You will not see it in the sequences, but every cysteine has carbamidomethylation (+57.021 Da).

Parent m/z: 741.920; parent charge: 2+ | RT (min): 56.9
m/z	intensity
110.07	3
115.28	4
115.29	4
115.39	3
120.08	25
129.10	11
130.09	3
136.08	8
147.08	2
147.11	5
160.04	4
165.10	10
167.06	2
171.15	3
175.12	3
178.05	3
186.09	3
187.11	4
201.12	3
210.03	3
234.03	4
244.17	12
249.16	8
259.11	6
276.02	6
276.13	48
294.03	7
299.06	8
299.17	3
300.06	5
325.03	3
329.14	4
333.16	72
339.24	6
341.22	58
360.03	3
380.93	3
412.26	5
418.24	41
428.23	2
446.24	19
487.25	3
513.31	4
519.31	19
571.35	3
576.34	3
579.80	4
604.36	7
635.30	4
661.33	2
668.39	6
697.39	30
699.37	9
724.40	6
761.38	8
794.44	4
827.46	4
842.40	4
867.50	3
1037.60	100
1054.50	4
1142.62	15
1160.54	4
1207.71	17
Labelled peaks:
mz,ion
147.11,y1
244.17,y2
341.22,y3
412.26,y4
513.31,y5
699.37,y7
827.46,y8
1037.60,y10
519.31,y10^2+
1207.71,y12
604.36,y12^2+
668.39,y13^2+
276.13,b2
333.16,b3
446.24,b4
1142.62,b11
129.10,y1-18
130.09,y1-17
259.11,b2-17
428.23,b4-18
418.24,a4
186.09,int(QG)
299.17,int(QGI)
339.24,int(PLK)
120.08,immonium F
Interpretation: FQGIPLKGETAPPK
Assignment confidence: 99%
PTMs: none; Elemental formula: C69H111N17O19; Calculated monoisotopic mass: 1481.8242 Da; Matched intensity: 72%; Backbone bonds with an ion: 11 of 13; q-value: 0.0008; Protein: ATP synthase subunit b (WBGene00089743, A0A454Y653); Location: 54-67; Observed mass: 1481.825 Da

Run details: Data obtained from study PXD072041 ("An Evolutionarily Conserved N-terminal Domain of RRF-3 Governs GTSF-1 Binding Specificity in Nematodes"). The study covers Caenorhabditis briggsae and Pristionchus pacificus. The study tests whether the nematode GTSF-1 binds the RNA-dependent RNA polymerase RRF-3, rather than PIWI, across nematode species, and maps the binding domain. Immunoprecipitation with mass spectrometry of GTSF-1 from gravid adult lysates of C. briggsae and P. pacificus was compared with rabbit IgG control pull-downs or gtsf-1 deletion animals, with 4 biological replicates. Sample conditions: material: whole animals (gravid adults); genotype: wild type; treatment: IgG control (rabbit IgG); time: adult; extract: immunoprecipitation. Cleaved with trypsin. Instrument = Q Exactive Plus; fragmentation = HCD.